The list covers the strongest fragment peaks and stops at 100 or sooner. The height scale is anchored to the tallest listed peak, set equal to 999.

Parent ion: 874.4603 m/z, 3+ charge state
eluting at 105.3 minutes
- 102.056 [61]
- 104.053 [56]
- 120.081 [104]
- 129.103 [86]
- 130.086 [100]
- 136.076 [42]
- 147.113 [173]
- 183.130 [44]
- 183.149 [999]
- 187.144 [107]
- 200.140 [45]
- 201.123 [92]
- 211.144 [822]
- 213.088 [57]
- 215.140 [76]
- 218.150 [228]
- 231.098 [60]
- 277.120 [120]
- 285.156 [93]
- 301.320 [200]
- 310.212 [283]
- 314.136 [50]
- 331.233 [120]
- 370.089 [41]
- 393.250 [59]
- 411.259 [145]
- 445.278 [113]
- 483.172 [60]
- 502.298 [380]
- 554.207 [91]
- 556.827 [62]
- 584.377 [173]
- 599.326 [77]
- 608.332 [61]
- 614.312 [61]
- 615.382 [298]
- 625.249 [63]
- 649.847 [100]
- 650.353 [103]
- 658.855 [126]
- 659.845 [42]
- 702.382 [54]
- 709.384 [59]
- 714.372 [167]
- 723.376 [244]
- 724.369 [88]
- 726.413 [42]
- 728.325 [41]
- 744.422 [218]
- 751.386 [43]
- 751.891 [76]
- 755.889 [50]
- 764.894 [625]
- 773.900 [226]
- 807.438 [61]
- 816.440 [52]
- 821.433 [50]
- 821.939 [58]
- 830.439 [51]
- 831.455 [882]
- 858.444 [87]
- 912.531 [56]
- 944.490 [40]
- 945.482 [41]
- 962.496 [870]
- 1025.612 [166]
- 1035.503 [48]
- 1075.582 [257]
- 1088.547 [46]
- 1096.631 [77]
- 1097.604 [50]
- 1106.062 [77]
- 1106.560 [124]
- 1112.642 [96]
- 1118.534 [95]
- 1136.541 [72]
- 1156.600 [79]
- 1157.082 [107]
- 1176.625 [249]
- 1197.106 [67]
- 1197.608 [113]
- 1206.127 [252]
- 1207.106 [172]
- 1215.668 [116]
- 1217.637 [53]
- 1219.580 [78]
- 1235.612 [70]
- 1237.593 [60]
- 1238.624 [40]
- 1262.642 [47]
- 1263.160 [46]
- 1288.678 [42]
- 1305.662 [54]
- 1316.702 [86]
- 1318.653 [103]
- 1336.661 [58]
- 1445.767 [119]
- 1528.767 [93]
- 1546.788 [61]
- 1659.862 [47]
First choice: PIVTPRFTLSCTETLMSELGNIAK
Confidence: high
Other candidates: -
Modified residues: none | Monoisotopic mass: 2620.3604 Da | Error: -0.5 ppm | Explained intensity: 78% | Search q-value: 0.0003 | Source protein: Guanine deaminase (Gda, Q9R111) | Position in protein: 208-231 | Taxon: Mus musculus | Order taken from the database: P5-T8
Marked peaks:
a2: 183.15
y8: 831.46
y9: 962.50
b2: 211.14
b14-18^2: 764.89
y5: 502.30
y6: 615.38
b3: 310.21
y10: 1075.58
y22^2: 1206.13
y11: 1176.63
b13^2: 723.38
y2: 218.15
b14^2: 773.90
y7: 744.42
y1: 147.11
b13-18^2: 714.37
b9: 1025.61
b4: 411.26
b12^2: 658.86
y20^2 isotope: 1106.56
y3: 331.23
b11: 1215.67
y22-17^2: 1197.61
y4: 445.28
internal TL-28: 187.14
immonium F: 120.08
b12-18^2 isotope: 650.35
b12-18^2: 649.85
y1-17: 130.09
b10: 1112.64
b14-18: 1528.77
internal LGN: 285.16
y2-17: 201.12
y1-18: 129.10
b12: 1316.70
b11-18^2: 599.33
y20^2: 1106.06
internal TL: 215.14
y22-18^2: 1197.11
b10^2: 556.83
b14: 1546.79
immonium E: 102.06
b11^2: 608.33
internal TE: 231.10
b4-18: 393.25
b15-17^2: 821.94
internal TE-18: 213.09
b8: 912.53
immonium M: 104.05
y12: 1305.66
b15^2: 830.44
b15-18^2: 821.43
b15: 1659.86
y23^2: 1262.64
y2-18: 200.14
y7-18: 726.41
y9-17: 945.48
y9-18: 944.49

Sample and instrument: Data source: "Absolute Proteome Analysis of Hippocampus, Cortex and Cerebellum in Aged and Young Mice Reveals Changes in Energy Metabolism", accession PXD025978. Sample origin: Mus musculus. Recorded for this sample: strain: C57BL/10J; extract: SDS lysate, MED FASP LysC and trypsin digest. Cleavage enzyme: trypsin. Measured on Q Exactive HF (HCD).